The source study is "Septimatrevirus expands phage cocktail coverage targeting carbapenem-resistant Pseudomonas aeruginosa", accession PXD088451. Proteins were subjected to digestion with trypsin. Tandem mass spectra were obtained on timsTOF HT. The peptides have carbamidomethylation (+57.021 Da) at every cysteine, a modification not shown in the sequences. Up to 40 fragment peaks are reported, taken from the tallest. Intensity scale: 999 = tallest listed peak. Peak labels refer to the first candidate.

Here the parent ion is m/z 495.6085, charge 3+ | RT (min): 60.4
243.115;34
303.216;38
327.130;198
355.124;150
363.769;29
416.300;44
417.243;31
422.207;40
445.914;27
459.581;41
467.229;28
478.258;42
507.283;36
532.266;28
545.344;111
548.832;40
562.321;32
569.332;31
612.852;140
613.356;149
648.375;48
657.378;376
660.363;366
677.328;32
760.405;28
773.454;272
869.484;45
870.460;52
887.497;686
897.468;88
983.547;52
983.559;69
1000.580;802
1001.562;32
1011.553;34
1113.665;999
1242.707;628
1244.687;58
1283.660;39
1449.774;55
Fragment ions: y2 +RK at 303.216, y3 +I at 416.300, y4 +E at 545.344, y5 +D at 660.363, y6 +L at 773.454, y7 +N at 887.497, y8 +L at 1000.580, y9 +I at 1113.665, y10 +E at 1242.707, y11 2+ +A at 657.378, y7-H2O at 869.484, y7-NH3 at 870.460, y8-NH3 at 983.547, y10-H2O 2+ at 612.852, y11-H2O 2+ at 648.375, b4-NH3 at 355.124, b5-H2O at 467.229, y10-H2O 2+ isotope at 613.356
Likeliest peptide: GNAEILNLDEIRK (confidence 0.99)
Chemical formula: C63H109N19O22
Calculated monoisotopic mass: 1483.7995 Da
Intensity explained: 83%
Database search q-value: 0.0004
Measured neutral mass: 1483.804 Da